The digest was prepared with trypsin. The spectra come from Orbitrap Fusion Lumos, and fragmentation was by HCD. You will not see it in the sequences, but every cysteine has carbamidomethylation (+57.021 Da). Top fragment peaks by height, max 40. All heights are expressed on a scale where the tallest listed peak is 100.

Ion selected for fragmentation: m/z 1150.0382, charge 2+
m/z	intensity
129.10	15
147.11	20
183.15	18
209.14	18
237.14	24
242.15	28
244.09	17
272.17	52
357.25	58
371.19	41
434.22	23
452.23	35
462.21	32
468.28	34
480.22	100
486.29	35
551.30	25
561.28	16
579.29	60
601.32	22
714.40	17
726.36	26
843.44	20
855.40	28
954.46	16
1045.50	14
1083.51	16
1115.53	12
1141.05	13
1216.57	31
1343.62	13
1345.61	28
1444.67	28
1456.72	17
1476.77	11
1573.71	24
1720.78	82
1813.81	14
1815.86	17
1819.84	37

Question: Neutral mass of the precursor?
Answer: 2298.062 Da [(m/z − 1.00728) × 2].

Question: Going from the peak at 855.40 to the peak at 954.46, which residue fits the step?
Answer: Gap of 99.06 observed, consistent with residue mass 99.07 for valine (V).

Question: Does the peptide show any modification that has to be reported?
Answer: None to report.

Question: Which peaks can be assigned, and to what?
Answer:
147.11	y1 +K
357.25	y3 +PI
486.29	y4 +E
601.32	y5 +D
714.40	y6 +L
843.44	y7 +E
1045.50	y9 +SD
1216.57	y11 +GN
1345.61	y12 +E
1444.67	y13 +V
1573.71	y14 +E
1720.78	y15 +F
1819.84	y16 +V
244.09	b2 +EN
480.22	b4 +VH
579.29	b5 +V
726.36	b6 +F
855.40	b7 +E
954.46	b8 +V
1083.51	b9 +E
1813.81	b16
129.10	y1-H2O
468.28	y4-H2O
462.21	b4-H2O
561.28	b5-H2O
452.23	a4
1141.05	p-H2O^2
209.14	VH-CO internal
237.14	VH internal

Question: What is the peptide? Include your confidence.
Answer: ENVHVFEVEGNSDELDEPIK
Conf.: high

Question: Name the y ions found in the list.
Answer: y1, y3, y4, y5, y6, y7, y9, y11, y12, y13, y14, y15 and y16.

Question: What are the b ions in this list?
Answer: b2, b4, b5, b6, b7, b8, b9 and b16.

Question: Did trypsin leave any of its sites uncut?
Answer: No missed sites.

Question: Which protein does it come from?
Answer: Threonine synthase-like 2 (Thnsl2, Q80W22), residues 184 to 203.